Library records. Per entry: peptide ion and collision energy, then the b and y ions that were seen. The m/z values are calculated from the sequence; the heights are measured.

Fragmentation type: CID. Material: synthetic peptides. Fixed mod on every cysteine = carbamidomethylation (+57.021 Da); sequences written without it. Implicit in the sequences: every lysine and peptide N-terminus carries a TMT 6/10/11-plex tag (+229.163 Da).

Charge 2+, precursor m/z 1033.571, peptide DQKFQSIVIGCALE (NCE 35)
345.197	10	b1
473.256	1	b2
549.234	1	y5
653.382	37	b7 2+
662.318	5	y6
702.916	100	b8 2+
759.458	74	b9 2+
761.386	5	y7
787.969	24	b10 2+
797.447	2	y12 2+
830.514	6	b3
861.477	2	y13 2+
867.984	44	b11 2+
874.470	1	y8
903.503	80	b12 2+
960.045	95	b13 2+
961.502	3	y9
977.582	7	b4
1105.641	10	b5
1192.673	6	b6
1305.757	17	b7
1404.825	26	b8
1517.909	14	b9
1574.931	5	b10
1721.946	7	y13

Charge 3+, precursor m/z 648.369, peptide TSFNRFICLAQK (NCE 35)
331.218	15	b1
344.731	8	y4 2+
376.276	54	y1
418.250	50	b2
491.769	15	b6 2+
504.334	54	y2
548.311	19	b7 2+
565.318	15	b3
575.371	100	y3
628.326	46	b8 2+
632.873	8	y8 2+
679.361	12	b4
684.868	31	b9 2+
688.456	42	y4
689.895	15	y9 2+
720.387	50	b10 2+
763.429	23	y10 2+
784.416	62	b11 2+
806.945	88	y11 2+
835.462	4	b5
848.486	65	y5
961.570	15	y6
1095.615	8	b7
1108.639	19	y7
1368.730	4	b9
1439.767	8	b10
1567.825	4	b11

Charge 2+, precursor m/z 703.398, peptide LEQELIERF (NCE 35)
322.187	20	y2
343.254	17	b1
451.230	5	y3
472.297	28	b2
532.275	1	y8 2+
564.314	13	y4
600.355	18	b3
620.859	100	b8 2+
677.398	37	y5
729.398	50	b4
806.441	7	y6
842.482	52	b5
934.499	27	y7
955.566	40	b6
1063.542	25	y8
1084.609	42	b7

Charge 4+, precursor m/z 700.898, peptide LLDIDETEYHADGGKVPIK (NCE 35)
293.710	1	y3 2+
343.254	21	b1
376.276	18	y1
386.265	3	y7 3+
424.608	1	y8 3+
448.287	2	y9 3+
456.338	34	b2
489.360	6	y2
493.973	24	y10 3+
521.873	4	y5 2+
548.328	23	y11 3+
550.384	5	y6 2+
571.365	24	b3
578.895	54	y7 2+
586.413	43	y3
591.342	5	y12 3+
625.024	22	y13 3+
636.408	42	y8 2+
668.039	25	y14 3+
671.927	100	y9 2+
684.449	16	b4
685.481	26	y4
706.037	11	b15 3+
729.869	16	b10 2+
739.060	40	b16 3+
740.456	37	y10 2+
744.076	11	y16 3+
765.388	19	b11 2+
771.411	3	b17 3+
782.418	4	y17 3+
799.476	24	b5
809.105	5	b18 3+
820.112	6	y18 3+
821.988	23	y11 2+
822.901	13	b12 2+
851.412	6	b13 2+
886.509	9	y12 2+
928.519	11	b6
937.033	5	y13 2+
1001.554	4	y14 2+
1029.567	4	b7
1058.552	3	b15 2+
1059.068	3	y15 2+
1108.086	2	b16 2+
1158.609	15	b8
1321.672	12	b9

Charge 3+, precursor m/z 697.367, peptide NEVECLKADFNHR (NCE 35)
344.213	4	b1
344.662	2	y5 2+
473.256	8	b2
558.809	5	y7 2+
572.324	8	b3
573.289	41	y4
615.351	5	y8 2+
666.373	21	b7 2+
701.367	4	b4
759.353	100	y6
809.422	12	y11 2+
832.940	5	b10 2+
861.397	2	b5
873.943	4	y12 2+
889.961	25	b11 2+
958.490	29	b12 2+
974.481	2	b6
1116.611	1	y7

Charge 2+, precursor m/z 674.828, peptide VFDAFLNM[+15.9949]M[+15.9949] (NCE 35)
313.089	21	y2
329.239	9	b1
427.132	58	y3
476.307	10	b2
540.216	38	y4
591.334	22	b3
662.371	25	b4
687.284	17	y5
758.321	5	y6
809.440	73	b5
873.348	6	y7
922.524	100	b6
1020.417	4	y8
1036.567	39	b7
1183.602	32	b8

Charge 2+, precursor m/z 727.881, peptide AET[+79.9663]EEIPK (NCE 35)
301.207	4	b1
376.276	9	y1
430.250	11	b2
473.328	100	y2
513.260	53	y6 2+
586.413	25	y3
611.264	4	b3
715.455	14	y4
740.307	3	b4
844.498	38	y5
869.349	21	b5
982.433	55	b6
1025.512	3	y6

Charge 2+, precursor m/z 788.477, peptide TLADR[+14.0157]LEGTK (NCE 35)
331.218	7	b1
376.276	11	y1
400.745	2	b5 2+
444.302	5	b2
457.287	2	b6 2+
473.798	100	y6 2+
477.323	3	y2
515.339	7	b3
521.808	7	b7 2+
531.311	3	y7 2+
534.345	50	y3
600.843	2	b9 2+
623.372	5	y9 2+
630.366	61	b4
663.387	10	y4
776.472	11	y5
800.483	5	b5
913.567	3	b6
946.588	47	y6
1042.609	41	b7
1061.615	3	y7
1099.631	4	b8
1132.652	3	y8
1200.679	8	b9
1245.736	4	y9

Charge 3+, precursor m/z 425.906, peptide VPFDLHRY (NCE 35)
182.081	1	y1
238.124	32	y3 2+
294.666	100	y4 2+
329.239	34	b1
338.182	15	y2
352.180	7	y5 2+
469.768	4	b6 2+
474.240	4	y7 2+
475.241	53	y3
547.819	2	b7 2+
573.360	11	b3
588.325	15	y4
688.387	75	b4
703.352	12	y5
801.471	7	b5

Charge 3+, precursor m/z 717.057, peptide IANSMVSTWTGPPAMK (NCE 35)
289.680	3	y3 2+
338.207	7	y4 2+
343.254	5	b1
376.276	21	y1
386.733	86	y5 2+
415.244	19	y6 2+
465.768	16	y7 2+
507.316	14	y2
528.334	1	b3
558.807	11	y8 2+
578.353	5	y3
609.331	3	y9 2+
615.366	3	b4
652.847	11	y10 2+
675.406	23	y4
746.407	7	b5
772.459	100	y5
811.418	3	y13 2+
829.480	84	y6
845.475	15	b6
903.958	3	y15 2+
930.528	37	y7
932.507	10	b7
1033.555	16	b8
1116.607	4	y8
1219.634	7	b9
1320.682	8	b10
1377.703	19	b11

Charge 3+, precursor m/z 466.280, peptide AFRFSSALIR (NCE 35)
175.119	16	y1
288.203	6	y2
301.207	6	b1
302.692	20	b3 2+
376.226	2	b4 2+
397.232	3	y7 2+
401.287	8	y3
419.742	2	b5 2+
448.276	31	b2
472.324	10	y4
498.777	17	b7 2+
548.817	5	y9 2+
555.319	100	b8 2+
559.356	17	y5
604.377	1	b3
611.861	58	b9 2+
646.388	13	y6
793.457	11	y7
996.546	3	b7
1109.630	6	b8

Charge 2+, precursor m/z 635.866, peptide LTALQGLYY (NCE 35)
345.145	48	y2
515.250	7	y4
628.423	5	b4
756.482	11	b5
813.503	14	b6
926.587	100	b7
928.477	2	y8
1089.651	5	b8